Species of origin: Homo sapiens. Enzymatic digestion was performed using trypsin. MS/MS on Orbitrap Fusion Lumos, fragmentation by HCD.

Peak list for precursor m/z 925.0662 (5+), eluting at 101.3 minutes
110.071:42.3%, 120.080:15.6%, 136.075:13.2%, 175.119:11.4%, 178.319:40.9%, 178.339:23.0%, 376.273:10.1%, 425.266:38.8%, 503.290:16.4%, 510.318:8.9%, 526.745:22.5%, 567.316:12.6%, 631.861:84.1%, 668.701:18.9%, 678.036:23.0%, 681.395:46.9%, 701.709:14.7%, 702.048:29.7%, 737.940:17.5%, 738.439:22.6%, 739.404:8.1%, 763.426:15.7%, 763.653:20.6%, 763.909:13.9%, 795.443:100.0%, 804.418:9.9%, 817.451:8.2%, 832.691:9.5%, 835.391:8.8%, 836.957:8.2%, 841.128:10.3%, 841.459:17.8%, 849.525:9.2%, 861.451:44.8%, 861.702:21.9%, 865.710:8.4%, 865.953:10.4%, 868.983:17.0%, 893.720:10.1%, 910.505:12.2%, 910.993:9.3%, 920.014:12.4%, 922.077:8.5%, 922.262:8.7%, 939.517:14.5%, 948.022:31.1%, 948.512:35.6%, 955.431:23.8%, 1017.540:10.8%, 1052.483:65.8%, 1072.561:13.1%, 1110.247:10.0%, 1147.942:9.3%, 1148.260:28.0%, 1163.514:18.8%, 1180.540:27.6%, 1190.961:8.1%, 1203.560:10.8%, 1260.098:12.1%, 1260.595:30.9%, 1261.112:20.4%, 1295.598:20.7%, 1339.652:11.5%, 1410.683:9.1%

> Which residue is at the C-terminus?
It is arginine (R).

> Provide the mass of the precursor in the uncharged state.
Applying (m/z − 1.00728) × 5 yields 4620.295 Da.

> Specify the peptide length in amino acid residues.
35 residues.

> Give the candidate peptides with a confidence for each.
(tmt)-K(tmt)FDLGQDVIDFTGHALALYRTDDYLDQPC(cam)YETINR (prob. 99%)

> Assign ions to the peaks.
m/z 175.119: y1
m/z 503.290: y4
m/z 955.431: y7
m/z 1052.483: y8
m/z 526.745: y8^2
m/z 1180.540: y9
m/z 1203.560: y19^2
m/z 1260.098: y20^2
m/z 849.525: b3
m/z 425.266: b3^2
m/z 510.318: b5^2
m/z 631.861: b7^2
m/z 681.395: b8^2
m/z 737.940: b9^2
m/z 795.443: b10^2
m/z 868.983: b11^2
m/z 948.022: b13^2
m/z 678.036: b14^3
m/z 701.709: b15^3
m/z 739.404: b16^3
m/z 1017.540: b23^3
m/z 1147.942: b26^3
m/z 1163.514: y9-17
m/z 910.505: b12-18^2
m/z 910.993: b12-17^2
m/z 939.517: b13-17^2
m/z 110.071: imm H
m/z 120.080: imm F
m/z 136.075: imm Y
m/z 702.048: b15^3 iso1
m/z 738.439: b9^2 iso1
m/z 1260.595: y20^2 iso1

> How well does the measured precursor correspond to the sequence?
From the calculated m/z, 925.0673, an error of -1.2 ppm follows.

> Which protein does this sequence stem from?
Rab GDP dissociation inhibitor beta (GDI2, P50395), residues 174 to 208.

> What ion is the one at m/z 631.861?
What appears at m/z 631.861 is b7^2, namely the first 7 residues (KFDLGQD), charge 2+.

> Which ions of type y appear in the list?
y1, y4, y7, y8, y9, y19 and y20.